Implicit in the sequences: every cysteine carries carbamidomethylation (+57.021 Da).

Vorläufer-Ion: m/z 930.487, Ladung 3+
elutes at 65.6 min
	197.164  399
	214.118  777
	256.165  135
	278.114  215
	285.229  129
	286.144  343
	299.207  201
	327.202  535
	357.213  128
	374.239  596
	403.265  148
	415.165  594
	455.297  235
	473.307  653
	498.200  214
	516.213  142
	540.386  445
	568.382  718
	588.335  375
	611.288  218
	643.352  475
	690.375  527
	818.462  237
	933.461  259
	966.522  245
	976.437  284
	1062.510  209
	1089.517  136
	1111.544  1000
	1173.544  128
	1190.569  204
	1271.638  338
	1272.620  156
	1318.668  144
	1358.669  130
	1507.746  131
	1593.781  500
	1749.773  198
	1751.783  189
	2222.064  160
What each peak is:
y3 +NLK: 374.24
y4 +V: 473.31
y5 +D: 588.34
y8 +DMV: 933.46
y9 +E: 1062.51
y10 +Q: 1190.57
y11 +K: 1318.67
y14 +SST: 1593.78
y20: 2222.06
y20++: 1111.54
b5: 455.30
b6 +L: 568.38
y3-NH3: 357.21
y10-NH3: 1173.54
a3: 285.23
a6: 540.39
int VN: 214.12
int IAA: 256.17
int VNL: 327.20
int PGME: 415.17
int PGMET: 516.21
Likeliest peptide: KIAAALPGMETLSSTKQEDMVDVNLK (90%)
Modifications: none
Theoretical neutral mass: 2788.4351 Da
Share of listed intensity explained: 63%
Bond coverage: 10 of 25
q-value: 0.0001
Residues the ladder does not order: K1-A5, P7-L12, S13-T15, D19-V21, N24-K26

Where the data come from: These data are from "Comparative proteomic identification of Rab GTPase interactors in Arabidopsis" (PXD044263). Sample organism: Arabidopsis thaliana. Sample conditions: strain: Col-0; material: roots; treatment: naphthyl acetic acid; dose: 5 µM; time: 3 days after treatment (17 days growth); medium: 0.3x Murashige and Skoog, 1% sucrose, liquid; extract: anti-GFP co-immunoprecipitation of crosslinked microsomes. Digestion protease: trypsin. Instrument of acquisition: Q Exactive.